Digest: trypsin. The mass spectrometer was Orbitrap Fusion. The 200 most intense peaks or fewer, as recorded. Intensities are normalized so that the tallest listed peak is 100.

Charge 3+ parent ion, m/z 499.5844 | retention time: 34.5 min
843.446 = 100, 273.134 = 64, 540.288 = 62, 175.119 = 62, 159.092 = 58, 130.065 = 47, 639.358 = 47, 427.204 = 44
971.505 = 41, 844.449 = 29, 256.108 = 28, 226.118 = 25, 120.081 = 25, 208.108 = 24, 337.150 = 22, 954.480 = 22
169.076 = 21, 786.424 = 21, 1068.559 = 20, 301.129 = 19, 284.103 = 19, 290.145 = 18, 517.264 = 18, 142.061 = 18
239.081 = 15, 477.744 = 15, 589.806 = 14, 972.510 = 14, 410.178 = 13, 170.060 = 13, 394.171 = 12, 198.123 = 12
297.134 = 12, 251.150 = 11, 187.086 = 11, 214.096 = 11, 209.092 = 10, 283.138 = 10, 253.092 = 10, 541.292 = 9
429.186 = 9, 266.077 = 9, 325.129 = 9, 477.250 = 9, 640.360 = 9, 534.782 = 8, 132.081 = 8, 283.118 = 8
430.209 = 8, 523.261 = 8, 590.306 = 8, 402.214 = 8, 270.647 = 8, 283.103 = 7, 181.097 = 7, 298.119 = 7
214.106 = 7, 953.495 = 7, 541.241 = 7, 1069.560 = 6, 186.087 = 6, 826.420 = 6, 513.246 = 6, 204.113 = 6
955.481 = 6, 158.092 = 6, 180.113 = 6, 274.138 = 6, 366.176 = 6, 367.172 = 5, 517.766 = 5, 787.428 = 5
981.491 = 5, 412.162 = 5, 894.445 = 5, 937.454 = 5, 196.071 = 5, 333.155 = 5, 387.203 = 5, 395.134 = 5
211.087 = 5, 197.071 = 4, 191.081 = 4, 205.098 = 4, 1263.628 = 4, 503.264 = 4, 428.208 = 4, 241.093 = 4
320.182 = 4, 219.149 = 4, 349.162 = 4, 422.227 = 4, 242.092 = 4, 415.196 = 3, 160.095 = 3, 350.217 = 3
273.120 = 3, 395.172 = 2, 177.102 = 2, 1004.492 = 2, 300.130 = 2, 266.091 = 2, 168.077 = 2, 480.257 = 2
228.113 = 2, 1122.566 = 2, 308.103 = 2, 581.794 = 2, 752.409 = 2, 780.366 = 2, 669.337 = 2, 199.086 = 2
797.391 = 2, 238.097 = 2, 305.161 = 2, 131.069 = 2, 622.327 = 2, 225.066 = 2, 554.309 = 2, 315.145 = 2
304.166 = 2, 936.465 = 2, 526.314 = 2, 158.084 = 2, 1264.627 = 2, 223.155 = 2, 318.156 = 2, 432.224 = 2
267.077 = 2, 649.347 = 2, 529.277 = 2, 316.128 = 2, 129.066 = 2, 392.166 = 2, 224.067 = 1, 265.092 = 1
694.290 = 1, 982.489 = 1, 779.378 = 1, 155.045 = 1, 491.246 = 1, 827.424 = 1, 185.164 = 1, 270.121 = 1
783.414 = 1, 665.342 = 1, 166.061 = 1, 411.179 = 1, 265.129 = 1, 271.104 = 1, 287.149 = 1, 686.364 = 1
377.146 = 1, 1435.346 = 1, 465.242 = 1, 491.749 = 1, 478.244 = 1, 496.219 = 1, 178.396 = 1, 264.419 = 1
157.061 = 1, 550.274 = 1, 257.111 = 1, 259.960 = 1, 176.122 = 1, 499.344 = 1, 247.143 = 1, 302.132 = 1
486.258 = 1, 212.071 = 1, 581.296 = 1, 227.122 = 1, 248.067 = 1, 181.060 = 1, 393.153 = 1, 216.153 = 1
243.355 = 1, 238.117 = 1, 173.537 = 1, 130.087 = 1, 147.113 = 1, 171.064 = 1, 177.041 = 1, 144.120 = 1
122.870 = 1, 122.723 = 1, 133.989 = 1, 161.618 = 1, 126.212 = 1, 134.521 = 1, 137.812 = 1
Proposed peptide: NWQPQGFVLHDR (99%)
Modified residues: none; Calculated mass: 1495.7320 Da; Bonds covered: 10 of 11; Order not fixed by the main ion series: N1-W2
Assigned peaks: y7 (843.446), a2 (273.134), y4 (540.288), y1 (175.119), immonium W (159.092), y5 (639.358), y3 (427.204), y8 (971.505), y7 13C (844.449), QP internal (226.118), immonium F (120.081), y8-NH3 (954.480), y6 (786.424), y9 (1068.559), b2 (301.129), b2-NH3 (284.103), y2 (290.145), y8-NH3^2 (477.744), y10-H2O^2 (589.806), y8 13C (972.510), y3-NH3 (410.178), QP-CO internal (198.123), LH internal (251.150), PQG internal (283.138), HD internal (253.092), y4 13C (541.292), b3 (429.186), y8-H2O^2 (477.250), y5 13C (640.360), y9^2 (534.782), b2-H2O (283.118), PQGF internal (430.209), y4-NH3 (523.261), y10-H2O^2 13C (590.306), y4^2 (270.647), y3^2 (214.106), y8-H2O (953.495), y9 13C (1069.560), QG internal (186.087), y7-NH3 (826.420), y8-NH3 13C (955.481), y1-NH3 (158.092), a2 13C (274.138), LHD internal (366.176), y6 13C (787.428), b3-NH3 (412.162), QGF internal (333.155), y3-H2O^2 (205.098), y3 13C (428.208), y5^2 (320.182), FV-CO internal (219.149), y7^2 (422.227), immonium W 13C (160.095), VLH internal (350.217), y2-NH3 (273.120), y5-NH3 (622.327), WQ internal (315.145), GFV internal (304.166), LH-CO internal (223.155), QGFV internal (432.224), PQGFV internal (529.277), b6-NH3 (694.290), y7-NH3 13C (827.424), y3-NH3 13C (411.179), WQ-CO internal (287.149), VLHD internal (465.242), y8-NH3^2 13C (478.244), y1 13C (176.122), FV internal (247.143), b2 13C (302.132), y8^2 (486.258), QP internal 13C (227.122)